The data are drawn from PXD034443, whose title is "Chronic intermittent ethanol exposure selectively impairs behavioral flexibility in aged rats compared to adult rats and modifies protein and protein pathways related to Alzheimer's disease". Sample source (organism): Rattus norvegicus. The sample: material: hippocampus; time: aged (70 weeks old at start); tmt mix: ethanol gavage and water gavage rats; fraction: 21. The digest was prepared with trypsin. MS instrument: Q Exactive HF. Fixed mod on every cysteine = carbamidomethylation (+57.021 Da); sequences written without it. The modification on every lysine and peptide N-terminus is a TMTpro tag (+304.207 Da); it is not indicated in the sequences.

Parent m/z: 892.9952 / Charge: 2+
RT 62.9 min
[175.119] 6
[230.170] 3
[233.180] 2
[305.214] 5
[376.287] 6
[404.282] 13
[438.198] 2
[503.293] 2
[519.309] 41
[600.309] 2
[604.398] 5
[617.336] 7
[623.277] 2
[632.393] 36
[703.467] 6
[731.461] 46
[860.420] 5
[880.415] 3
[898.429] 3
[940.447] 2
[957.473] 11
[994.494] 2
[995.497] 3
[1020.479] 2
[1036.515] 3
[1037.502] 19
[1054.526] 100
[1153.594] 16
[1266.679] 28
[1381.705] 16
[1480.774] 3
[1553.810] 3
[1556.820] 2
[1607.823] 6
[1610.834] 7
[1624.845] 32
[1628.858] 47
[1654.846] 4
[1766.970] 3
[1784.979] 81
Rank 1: VDIVPPGGENAGSLR
Confidence: very strong, 99%
Molecular formula: C71[13C]7H130N20[15N]2O25; Monoisotopic mass: 1783.9753 Da; Error: +0.3 ppm; Backbone bonds with an ion: 9 of 14; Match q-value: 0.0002; Source protein: G protein-regulated inducer of neurite outgrowth 1 (Gprin1, A0A8I6AJM0); Protein positions: 172-186; Taxon: Rattus norvegicus; Neutral mass: 1783.976 Da; Order taken from the database: G7-E9, A11-L14
Peak identities:
y1	175.119
tag ion	305.214
a1	376.287
b1	404.282
int(PPGGE)	438.198
y5	503.293
b2	519.309
y6-NH3	600.309
a3	604.398
y6	617.336
b3	632.393
a4	703.467
b4	731.461
y9	860.420
y10-NH3	940.447
y10	957.473
y11-H2O	1036.515
y11-NH3	1037.502
y11	1054.526
y12	1153.594
y13	1266.679
y14	1381.705
parent	1784.979